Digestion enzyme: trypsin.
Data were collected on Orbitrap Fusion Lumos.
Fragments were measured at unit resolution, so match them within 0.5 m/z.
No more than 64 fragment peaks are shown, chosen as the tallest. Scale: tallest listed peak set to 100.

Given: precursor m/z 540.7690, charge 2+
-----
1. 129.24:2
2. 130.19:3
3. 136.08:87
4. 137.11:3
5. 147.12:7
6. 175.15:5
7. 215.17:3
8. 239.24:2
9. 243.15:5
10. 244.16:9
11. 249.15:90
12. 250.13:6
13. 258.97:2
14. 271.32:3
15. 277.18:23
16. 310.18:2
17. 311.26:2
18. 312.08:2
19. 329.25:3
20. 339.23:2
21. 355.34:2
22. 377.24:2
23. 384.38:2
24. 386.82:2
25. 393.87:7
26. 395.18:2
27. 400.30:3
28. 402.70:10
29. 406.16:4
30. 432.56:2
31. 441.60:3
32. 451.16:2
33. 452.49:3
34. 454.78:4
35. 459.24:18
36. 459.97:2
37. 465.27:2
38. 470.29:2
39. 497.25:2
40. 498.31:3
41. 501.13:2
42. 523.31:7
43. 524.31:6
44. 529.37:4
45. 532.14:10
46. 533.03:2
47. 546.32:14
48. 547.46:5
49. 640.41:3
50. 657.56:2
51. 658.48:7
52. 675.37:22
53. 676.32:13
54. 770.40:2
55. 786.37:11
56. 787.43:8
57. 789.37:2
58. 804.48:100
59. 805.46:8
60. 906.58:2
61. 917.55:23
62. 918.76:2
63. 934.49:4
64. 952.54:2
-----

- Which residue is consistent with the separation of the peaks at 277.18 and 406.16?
  Spacing 128.98 -> glutamate (E), residue mass 129.04.

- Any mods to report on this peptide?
  No, none to report.

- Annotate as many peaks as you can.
  147.12 = y1 | 546.32 = y4 | 675.37 = y5 | 804.48 = y6 | 402.70 = y6++ | 917.55 = y7 | 459.24 = y7++ | 277.18 = b2 | 406.16 = b3 | 934.49 = b7 | 130.19 = y1-NH3 | 529.37 = y4-NH3 | 786.37 = y6-H2O | 249.15 = a2 | 547.46 = y4 iso1

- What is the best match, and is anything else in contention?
  YLEENREK [very high]

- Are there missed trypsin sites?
  The enzyme failed to cut after R6, giving a count of 1.

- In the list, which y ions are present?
  y1, y4, y5, y6 and y7.

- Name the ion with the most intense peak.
  m/z 804.48 is identified as y6, representing the last 6 residues (EENREK), charge 1+.